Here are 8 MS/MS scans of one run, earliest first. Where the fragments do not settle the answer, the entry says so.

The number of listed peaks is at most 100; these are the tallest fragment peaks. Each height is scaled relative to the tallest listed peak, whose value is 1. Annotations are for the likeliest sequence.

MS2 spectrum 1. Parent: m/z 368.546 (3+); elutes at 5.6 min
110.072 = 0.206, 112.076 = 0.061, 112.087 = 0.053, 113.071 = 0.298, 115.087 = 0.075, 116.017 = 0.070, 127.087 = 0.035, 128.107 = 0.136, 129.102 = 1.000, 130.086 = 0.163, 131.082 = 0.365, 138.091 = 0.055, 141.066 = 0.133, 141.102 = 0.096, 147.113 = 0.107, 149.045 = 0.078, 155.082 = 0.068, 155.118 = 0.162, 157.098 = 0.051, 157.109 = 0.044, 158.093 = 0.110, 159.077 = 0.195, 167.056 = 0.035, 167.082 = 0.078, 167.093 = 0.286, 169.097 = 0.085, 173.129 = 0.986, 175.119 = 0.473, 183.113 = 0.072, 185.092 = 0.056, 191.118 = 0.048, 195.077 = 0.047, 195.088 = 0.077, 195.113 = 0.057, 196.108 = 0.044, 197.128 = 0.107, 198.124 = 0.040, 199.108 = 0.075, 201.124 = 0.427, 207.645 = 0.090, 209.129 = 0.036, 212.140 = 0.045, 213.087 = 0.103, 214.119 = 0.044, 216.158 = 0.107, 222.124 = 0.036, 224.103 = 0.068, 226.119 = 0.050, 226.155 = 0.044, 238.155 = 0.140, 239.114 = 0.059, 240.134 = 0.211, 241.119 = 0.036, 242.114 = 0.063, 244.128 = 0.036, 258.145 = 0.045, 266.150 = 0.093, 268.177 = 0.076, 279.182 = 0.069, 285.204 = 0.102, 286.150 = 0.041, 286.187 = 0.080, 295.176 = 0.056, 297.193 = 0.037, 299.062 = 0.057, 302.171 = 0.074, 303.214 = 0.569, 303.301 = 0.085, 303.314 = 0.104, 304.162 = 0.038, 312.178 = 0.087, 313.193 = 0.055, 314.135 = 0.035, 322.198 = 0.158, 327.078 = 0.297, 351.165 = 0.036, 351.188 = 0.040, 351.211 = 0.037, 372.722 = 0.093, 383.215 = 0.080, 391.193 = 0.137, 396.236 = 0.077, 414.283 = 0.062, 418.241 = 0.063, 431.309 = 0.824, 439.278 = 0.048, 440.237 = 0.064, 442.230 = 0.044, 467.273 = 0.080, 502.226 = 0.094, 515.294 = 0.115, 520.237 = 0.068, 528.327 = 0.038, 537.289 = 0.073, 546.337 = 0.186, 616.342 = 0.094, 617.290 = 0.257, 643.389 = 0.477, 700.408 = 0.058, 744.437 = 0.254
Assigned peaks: 147.113 is y1+ | 303.214 is y2+ | 431.309 is y3+ | 216.158 is y3++ | 546.337 is y4+ | 643.389 is y5+ | 322.198 is y5++ | 744.437 is y6+ | 372.722 is y6++ | 159.077 is b2+ | 129.102 is y1-H2O+ | 130.086 is y1-NH3+ | 285.204 is y2-H2O+ | 286.187 is y2-NH3+ | 414.283 is y3-NH3+ | 207.645 is y3-NH3++ | 528.327 is y4-H2O+ | 313.193 is y5-H2O++ | 141.066 is b2-H2O+ | 242.114 is b3-H2O+ | 442.230 is b5-H2O+ | 131.082 is a2+ | 302.171 is int TTV | 314.135 is int TPD | 112.087 is imm R-NH3
Rank 1: GTTVTPDKRK isolated at M+1
Confidence: 99%
Calculated mass: 1101.6142 Da
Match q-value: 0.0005

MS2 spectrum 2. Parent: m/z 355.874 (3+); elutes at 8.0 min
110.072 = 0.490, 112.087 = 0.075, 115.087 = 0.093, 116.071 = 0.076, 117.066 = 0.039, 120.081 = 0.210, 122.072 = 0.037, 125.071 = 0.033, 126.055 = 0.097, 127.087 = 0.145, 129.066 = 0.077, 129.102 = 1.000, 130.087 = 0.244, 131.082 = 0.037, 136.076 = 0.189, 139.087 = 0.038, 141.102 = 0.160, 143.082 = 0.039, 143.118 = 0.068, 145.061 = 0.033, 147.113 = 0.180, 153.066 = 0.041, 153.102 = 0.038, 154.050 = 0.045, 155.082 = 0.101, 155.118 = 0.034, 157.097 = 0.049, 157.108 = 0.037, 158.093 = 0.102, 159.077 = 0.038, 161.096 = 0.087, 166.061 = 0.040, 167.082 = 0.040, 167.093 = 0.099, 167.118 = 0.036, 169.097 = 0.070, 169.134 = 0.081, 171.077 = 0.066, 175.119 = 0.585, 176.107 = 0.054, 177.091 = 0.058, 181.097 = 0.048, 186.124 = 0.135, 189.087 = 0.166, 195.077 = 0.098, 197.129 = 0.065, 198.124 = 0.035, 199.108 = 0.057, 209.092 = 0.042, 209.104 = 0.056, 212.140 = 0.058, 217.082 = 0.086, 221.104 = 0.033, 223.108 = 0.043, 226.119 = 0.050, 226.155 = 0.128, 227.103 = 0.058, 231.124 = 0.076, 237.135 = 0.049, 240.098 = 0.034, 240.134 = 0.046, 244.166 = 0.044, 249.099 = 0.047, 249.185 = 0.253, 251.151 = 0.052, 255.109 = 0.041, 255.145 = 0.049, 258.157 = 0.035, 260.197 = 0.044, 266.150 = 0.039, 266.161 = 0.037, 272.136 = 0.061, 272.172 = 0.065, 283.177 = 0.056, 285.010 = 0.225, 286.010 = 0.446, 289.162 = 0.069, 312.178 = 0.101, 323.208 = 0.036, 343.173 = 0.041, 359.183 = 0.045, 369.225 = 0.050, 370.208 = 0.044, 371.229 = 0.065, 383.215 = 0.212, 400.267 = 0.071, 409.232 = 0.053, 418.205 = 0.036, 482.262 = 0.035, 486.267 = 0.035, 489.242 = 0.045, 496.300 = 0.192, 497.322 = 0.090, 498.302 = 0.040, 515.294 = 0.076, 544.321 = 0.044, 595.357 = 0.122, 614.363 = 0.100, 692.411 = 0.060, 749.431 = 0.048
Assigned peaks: 147.113 is y1+ | 157.097 is y3++ | 370.208 is y4+ | 498.302 is y5+ | 595.357 is y6+ | 692.411 is y7+ | 749.431 is y8+ | 129.102 is y1-H2O+ | 130.087 is y1-NH3+ | 198.124 is y2-H2O+ | 199.108 is y2-NH3+ | 212.140 is b2-H2O+
Rank 1: KTSGPPKGPS[-18.0106]K
Confidence: 40%

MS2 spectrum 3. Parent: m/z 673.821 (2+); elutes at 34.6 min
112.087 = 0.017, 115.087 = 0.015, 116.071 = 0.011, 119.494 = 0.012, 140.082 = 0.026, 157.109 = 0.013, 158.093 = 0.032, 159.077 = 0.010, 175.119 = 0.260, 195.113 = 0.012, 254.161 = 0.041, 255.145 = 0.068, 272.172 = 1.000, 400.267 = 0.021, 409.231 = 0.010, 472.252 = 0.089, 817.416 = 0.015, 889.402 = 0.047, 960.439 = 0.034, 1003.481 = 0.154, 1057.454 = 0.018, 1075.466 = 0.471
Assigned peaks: 175.119 is y1+ | 272.172 is y2+ | 960.439 is b10+ | 1075.466 is b11+ | 157.109 is y1-H2O+ | 158.093 is y1-NH3+ | 254.161 is y2-H2O+ | 255.145 is y2-NH3+ | 1057.454 is b11-H2O+ | 159.077 is a2+ | 472.252 is int DTVR | 112.087 is imm R-NH3
Rank 1: GESGSADTVRDPR
Confidence: 85%
Calculated mass: 1345.6222 Da
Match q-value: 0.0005

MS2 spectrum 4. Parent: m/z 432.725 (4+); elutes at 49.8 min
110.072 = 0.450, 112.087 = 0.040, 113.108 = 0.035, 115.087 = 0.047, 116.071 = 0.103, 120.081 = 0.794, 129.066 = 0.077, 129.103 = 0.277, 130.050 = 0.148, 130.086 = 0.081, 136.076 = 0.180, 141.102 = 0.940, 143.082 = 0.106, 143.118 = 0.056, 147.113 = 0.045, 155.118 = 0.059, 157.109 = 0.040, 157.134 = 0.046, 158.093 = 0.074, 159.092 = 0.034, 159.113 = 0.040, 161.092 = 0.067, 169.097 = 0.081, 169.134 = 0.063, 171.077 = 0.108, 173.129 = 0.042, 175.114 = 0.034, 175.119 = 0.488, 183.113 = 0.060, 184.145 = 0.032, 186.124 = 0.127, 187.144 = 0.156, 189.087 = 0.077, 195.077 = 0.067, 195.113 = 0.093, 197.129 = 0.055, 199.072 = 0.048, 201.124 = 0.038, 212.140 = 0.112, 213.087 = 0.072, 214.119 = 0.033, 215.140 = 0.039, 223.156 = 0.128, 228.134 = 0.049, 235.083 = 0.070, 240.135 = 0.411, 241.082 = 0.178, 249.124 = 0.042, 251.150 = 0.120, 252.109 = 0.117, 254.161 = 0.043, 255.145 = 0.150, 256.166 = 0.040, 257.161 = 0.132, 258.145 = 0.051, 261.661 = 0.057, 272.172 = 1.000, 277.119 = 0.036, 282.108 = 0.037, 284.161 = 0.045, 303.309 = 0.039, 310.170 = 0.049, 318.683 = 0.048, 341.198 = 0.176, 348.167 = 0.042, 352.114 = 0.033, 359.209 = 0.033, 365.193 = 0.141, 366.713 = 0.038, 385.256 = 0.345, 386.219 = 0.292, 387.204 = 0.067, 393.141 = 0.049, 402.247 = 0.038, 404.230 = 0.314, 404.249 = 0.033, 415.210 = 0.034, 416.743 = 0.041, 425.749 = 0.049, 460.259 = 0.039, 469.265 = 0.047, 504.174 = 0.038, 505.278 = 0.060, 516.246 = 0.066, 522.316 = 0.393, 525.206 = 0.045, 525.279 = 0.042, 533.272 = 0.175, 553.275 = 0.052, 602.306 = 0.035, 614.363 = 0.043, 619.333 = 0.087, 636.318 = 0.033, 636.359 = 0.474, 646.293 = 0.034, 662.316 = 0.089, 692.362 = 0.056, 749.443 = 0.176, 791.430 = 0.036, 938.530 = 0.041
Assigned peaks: 175.119 is y1+ | 272.172 is y2+ | 385.256 is y3+ | 522.316 is y4+ | 261.661 is y4++ | 636.359 is y5+ | 318.683 is y5++ | 749.443 is y6+ | 425.749 is y7++ | 469.265 is y8++ | 186.124 is b1+ | 257.161 is b2+ | 404.230 is b3+ | 533.272 is b4+ | 662.316 is b5+ | 157.109 is y1-H2O+ | 158.093 is y1-NH3+ | 254.161 is y2-H2O+ | 255.145 is y2-NH3+ | 619.333 is y5-NH3+ | 310.170 is y5-NH3++ | 366.713 is y6-NH3++ | 416.743 is y7-H2O++ | 460.259 is y8-H2O++ | 240.135 is b2-NH3+ | 120.081 is b2-H2O++ | 386.219 is b3-H2O+ | 387.204 is b3-NH3+ | 516.246 is b4-NH3+ | 505.278 is a4+ | 161.092 is int ST-CO | 171.077 is int ST-H2O | 187.144 is int TL-CO | 189.087 is int ST | 197.129 is int TL-H2O | 215.140 is int TL | 223.156 is int HI-CO | 228.134 is int LN | 249.124 is int FE-CO | 251.150 is int HI | 252.109 is int NH | 277.119 is int FE | 365.193 is int LNH | 110.072 is imm H | 112.087 is imm R-NH3
Rank 1: [+57.0215]-KAFEEESTLNHIPR
Confidence: 75%
Lower-ranked matches: K[+57.0215]AFEEESTLNHIPR (prob. 15%)
From protein: Chitinase-like protein 4 (Chil4, Q91Z98)

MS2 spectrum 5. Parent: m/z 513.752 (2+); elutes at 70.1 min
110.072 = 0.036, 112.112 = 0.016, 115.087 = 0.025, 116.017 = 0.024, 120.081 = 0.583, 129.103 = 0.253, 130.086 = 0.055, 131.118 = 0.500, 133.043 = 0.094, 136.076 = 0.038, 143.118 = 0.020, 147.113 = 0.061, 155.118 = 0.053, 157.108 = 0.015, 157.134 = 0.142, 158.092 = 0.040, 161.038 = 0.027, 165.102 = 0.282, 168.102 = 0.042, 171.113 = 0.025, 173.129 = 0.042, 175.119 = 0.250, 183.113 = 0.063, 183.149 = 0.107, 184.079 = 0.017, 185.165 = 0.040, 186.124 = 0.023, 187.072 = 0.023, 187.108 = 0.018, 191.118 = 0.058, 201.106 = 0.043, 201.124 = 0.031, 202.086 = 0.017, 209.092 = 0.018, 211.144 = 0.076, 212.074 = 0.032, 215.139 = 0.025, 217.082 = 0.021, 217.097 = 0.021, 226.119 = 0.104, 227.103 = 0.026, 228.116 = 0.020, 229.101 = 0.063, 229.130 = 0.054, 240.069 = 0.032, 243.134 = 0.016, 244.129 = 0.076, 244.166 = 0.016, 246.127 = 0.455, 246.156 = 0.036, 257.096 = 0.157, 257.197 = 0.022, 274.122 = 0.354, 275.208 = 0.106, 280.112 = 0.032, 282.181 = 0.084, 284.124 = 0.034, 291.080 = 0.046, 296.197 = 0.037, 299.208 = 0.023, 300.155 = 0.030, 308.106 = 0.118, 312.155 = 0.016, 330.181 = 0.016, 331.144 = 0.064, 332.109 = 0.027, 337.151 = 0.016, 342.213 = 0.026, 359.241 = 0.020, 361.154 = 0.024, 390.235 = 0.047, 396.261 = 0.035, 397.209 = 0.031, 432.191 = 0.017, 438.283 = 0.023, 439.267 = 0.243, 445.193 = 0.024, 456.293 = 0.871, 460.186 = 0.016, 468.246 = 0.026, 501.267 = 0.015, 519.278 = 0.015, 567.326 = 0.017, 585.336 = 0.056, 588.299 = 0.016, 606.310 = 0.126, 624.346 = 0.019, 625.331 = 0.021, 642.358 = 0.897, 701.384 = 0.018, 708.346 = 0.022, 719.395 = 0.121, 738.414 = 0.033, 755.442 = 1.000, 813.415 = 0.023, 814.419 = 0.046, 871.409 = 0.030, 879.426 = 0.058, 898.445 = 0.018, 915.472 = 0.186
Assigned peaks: 147.113 is y1+ | 275.208 is y2+ | 390.235 is y3+ | 519.278 is y4+ | 606.310 is y5+ | 719.395 is y6+ | 879.426 is y7+ | 308.106 is b2+ | 129.103 is y1-H2O+ | 130.086 is y1-NH3+ | 257.197 is y2-H2O+ | 501.267 is y4-H2O+ | 588.299 is y5-H2O+ | 701.384 is y6-H2O+ | 280.112 is a2+ | 120.081 is imm F | 133.043 is imm C(cam)
Rank 1: FC[+57.0215]LSEDKK
Confidence: 90%
Calculated mass: 1025.4852 Da
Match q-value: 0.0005
From protein: Cofilin-1 (Cfl1, P18760)

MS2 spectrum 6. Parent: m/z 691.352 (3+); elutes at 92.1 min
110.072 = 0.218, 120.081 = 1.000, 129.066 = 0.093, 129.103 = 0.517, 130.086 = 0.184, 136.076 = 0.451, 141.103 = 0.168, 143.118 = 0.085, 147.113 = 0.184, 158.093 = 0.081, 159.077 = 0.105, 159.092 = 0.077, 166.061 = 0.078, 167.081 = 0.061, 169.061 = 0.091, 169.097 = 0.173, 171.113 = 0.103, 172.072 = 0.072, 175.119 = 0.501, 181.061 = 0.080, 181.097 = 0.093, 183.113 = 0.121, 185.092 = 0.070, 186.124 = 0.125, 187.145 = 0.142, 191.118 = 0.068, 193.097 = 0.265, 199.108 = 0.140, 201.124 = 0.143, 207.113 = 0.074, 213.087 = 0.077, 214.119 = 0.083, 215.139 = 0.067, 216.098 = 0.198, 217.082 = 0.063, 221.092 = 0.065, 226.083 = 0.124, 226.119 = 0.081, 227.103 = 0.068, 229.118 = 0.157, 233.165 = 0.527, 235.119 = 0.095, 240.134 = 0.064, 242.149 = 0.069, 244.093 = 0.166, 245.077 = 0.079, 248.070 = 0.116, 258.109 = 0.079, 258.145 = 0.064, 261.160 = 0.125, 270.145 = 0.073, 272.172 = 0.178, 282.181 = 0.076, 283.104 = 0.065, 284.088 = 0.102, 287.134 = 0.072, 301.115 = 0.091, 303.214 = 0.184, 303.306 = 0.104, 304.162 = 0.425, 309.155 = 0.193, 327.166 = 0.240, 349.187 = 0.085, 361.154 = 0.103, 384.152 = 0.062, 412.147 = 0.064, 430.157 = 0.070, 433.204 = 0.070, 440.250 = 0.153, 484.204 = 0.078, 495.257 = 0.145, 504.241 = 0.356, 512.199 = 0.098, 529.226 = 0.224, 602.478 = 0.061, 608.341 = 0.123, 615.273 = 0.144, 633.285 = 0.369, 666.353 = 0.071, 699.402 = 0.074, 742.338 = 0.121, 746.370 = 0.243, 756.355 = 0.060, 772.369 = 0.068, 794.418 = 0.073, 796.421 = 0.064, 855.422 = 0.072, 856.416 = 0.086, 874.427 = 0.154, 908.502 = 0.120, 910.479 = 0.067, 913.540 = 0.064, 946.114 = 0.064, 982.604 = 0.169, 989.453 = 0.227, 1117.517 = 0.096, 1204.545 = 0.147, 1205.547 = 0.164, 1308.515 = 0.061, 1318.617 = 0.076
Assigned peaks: 175.119 is y1+ | 304.162 is y2+ | 433.204 is y3+ | 504.241 is y4+ | 633.285 is y5+ | 746.370 is y6+ | 874.427 is y7+ | 989.453 is y8+ | 1117.517 is y9+ | 1204.545 is y10+ | 261.160 is b2+ | 158.093 is y1-NH3+ | 287.134 is y2-NH3+ | 615.273 is y5-H2O+ | 856.416 is y7-H2O+ | 233.165 is a2+ | 270.145 is int APT | 282.181 is int LPA | 309.155 is int PTQ-H2O | 327.166 is int PTQ | 440.250 is int PTQL | 495.257 is int PAPTQ | 608.341 is int PAPTQL | 120.081 is imm F | 1205.547 is y10+ M+1
Rank 1: FLPAPTQLSQDQLEAEER
Confidence: 99%
Calculated mass: 2071.0222 Da
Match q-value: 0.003
From protein: SNW domain-containing protein 1 (Snw1, Q9CSN1)

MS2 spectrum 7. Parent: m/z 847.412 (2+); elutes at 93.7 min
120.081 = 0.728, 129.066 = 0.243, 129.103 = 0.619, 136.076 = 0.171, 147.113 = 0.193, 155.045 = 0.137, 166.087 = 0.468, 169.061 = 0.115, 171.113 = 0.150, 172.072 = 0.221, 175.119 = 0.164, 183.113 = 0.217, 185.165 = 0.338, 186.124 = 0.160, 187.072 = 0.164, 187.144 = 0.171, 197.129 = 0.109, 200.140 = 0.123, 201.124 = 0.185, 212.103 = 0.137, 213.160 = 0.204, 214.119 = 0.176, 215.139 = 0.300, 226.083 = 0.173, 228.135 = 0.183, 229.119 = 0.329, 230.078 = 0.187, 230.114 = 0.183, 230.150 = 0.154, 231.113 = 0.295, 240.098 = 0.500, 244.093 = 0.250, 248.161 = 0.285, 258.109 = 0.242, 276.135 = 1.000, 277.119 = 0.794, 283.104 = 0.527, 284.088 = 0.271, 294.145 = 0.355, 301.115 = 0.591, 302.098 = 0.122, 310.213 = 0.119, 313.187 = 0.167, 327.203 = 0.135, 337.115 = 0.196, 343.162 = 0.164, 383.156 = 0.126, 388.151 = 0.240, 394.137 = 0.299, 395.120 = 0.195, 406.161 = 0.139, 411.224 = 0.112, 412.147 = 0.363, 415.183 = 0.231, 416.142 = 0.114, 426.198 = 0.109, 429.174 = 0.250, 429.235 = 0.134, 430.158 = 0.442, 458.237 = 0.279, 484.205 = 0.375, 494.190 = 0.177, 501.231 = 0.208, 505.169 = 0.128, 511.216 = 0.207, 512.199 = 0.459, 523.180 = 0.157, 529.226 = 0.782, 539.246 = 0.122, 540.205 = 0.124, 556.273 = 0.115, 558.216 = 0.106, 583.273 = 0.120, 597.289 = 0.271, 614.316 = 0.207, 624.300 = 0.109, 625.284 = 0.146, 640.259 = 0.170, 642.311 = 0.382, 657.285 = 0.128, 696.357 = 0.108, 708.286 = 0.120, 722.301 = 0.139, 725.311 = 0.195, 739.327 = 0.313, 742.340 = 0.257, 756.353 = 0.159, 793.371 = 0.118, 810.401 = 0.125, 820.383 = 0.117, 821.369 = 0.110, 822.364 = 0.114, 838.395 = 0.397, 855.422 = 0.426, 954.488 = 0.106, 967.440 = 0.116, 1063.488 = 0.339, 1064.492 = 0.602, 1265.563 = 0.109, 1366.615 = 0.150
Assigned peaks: 175.119 is y1+ | 458.237 is y4+ | 1063.488 is y9+ | 1265.563 is y11+ | 215.139 is b2+ | 197.129 is b2-H2O+ | 310.213 is b3-H2O+ | 187.144 is a2+ | 120.081 is imm F
Rank 1: LTITSN[+0.9840]PEMTFPGER
Confidence: 60%

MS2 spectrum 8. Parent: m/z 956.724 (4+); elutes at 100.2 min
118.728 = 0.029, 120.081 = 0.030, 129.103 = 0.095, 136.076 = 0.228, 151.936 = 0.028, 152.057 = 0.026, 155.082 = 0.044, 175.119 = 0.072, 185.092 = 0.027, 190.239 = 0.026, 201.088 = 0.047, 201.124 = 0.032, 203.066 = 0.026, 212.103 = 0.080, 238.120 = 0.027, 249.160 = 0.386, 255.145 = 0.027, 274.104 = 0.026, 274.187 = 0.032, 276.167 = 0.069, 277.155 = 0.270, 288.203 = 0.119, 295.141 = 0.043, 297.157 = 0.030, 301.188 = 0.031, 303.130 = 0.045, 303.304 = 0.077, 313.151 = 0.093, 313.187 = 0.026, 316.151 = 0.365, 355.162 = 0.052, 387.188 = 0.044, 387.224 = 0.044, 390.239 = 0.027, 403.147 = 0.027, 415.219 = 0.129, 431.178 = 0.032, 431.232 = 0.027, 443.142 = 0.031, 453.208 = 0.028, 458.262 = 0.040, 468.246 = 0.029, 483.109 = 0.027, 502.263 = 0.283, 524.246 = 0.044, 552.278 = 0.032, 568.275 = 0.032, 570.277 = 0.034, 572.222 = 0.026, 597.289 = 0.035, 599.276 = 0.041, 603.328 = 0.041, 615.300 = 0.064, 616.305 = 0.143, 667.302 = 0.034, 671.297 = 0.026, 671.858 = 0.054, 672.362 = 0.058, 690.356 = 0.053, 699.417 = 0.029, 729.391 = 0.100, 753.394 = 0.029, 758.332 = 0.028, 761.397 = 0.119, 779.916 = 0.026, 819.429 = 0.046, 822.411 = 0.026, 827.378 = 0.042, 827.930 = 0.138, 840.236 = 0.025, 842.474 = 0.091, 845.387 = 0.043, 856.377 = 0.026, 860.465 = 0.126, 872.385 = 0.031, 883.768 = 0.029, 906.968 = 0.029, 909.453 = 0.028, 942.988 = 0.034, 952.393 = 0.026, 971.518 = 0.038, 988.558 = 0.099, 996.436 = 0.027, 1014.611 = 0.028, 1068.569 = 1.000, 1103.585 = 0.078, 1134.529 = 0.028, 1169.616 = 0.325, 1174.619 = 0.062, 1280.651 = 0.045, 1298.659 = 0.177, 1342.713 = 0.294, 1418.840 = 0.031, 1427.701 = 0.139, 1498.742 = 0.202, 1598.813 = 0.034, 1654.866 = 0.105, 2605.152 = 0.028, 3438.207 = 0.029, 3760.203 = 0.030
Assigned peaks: 175.119 is y1+ | 288.203 is y2+ | 603.328 is y4+ | 690.356 is y5+ | 761.397 is y6+ | 860.465 is y7+ | 988.558 is y8+ | 1103.585 is y9+ | 1174.619 is y10+ | 1342.713 is y12+ | 671.858 is y12++ | 1654.866 is y16+ | 827.930 is y16++ | 906.968 is y18++ | 277.155 is b2+ | 390.239 is b3+ | 822.411 is b7-NH3+ | 249.160 is a2+ | 212.103 is int PGG | 303.130 is int SNT | 313.151 is int GTPG | 313.187 is int PSK | 355.162 is int PAAD | 120.081 is imm F | 136.076 is imm Y | 672.362 is y12++ M+1
Rank 1: IYISNTFSPSKADGDNAGTAGTPGGTPAADKVASWELR isolated at M+1
Confidence: 75%
Lower-ranked matches: IYISN[+0.9840]TFSPSKADGDNAGTAGTPGGTPAADKVASWELR (prob. 10%)
From protein: SWI/SNF-related matrix-associated actin-dependent regulator of chromatin subfamily D member 2 (Smarcd2, Q99JR8)

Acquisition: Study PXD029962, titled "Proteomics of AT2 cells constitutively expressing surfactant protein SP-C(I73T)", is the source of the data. The sample was obtained from Mus musculus. Proteomic comparison of isolated lung alveolar type 2 cells from postnatal day 21 mice. Mice carry the surfactant protein C I73T knock-in mutation, with or without AT2-specific Emc3 deletion, and are compared with controls. The aim is to see how Emc3 loss changes the proteome altered by the mutation. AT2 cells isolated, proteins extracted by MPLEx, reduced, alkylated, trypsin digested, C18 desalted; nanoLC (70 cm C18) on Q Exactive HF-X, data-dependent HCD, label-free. Recorded for this sample: strain: C57BL/6J; material: isolated lung alveolar type 2 cells; genotype: wild type (WT/CreERT). The protease here was trypsin. Fragmentation was carried out by HCD.